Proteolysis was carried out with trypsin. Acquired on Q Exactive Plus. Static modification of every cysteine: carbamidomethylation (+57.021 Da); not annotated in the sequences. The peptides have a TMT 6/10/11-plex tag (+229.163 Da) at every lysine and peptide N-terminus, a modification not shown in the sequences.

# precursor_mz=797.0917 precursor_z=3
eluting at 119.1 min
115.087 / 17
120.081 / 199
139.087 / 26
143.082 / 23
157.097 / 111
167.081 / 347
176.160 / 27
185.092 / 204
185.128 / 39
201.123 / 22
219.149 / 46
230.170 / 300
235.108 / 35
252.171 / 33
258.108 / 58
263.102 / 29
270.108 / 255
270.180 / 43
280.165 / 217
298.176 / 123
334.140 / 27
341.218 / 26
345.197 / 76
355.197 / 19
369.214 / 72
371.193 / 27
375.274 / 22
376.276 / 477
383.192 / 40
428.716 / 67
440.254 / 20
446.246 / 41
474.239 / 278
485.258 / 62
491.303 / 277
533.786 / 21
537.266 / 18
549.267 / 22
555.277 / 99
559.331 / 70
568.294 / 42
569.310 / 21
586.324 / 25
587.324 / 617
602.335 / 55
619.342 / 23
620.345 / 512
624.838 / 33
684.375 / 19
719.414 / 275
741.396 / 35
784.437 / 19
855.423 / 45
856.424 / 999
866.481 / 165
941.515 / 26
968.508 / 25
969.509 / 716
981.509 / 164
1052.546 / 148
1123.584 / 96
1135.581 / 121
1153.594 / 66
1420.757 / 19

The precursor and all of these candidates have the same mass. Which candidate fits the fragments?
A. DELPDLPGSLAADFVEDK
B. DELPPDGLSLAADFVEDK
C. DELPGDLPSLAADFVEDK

Answer: C (DELPGDLPSLAADFVEDK). Ion types: b and y; matched: 13 for A, 13 for B and 17 for C.

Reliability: 0.99
Fragment annotation: internal AA-CO = 115.087, imm F = 120.081, internal AA = 143.082, internal PS-CO = 157.097, internal PS-H2O = 167.081, internal PS = 185.092, internal LA = 185.128, internal SL = 201.123, intact tag = 230.170, internal DF-CO = 235.108, internal AAD = 258.108, internal DF = 263.102, internal PGD = 270.108, internal LPS-H2O = 280.165, internal LPS = 298.176, internal ADF = 334.140, b1 = 345.197, internal PSLA = 369.214, internal LAAD = 371.193, y1 = 376.276, internal LPGD = 383.192, a2 = 446.246, b2 = 474.239, y2 = 491.303, internal PSLAAD = 555.277, a3 = 559.331, b3-H2O = 569.310, b3 = 587.324, y3-H2O = 602.335, y3 = 620.345, b4 = 684.375, y4 = 719.414, b5 = 741.396, b6 = 856.424, y5 = 866.481, a7 = 941.515, b7 = 969.509, y6 = 981.509, y7 = 1052.546, y8 = 1123.584, b9-H2O = 1135.581, b9 = 1153.594, y11 = 1420.757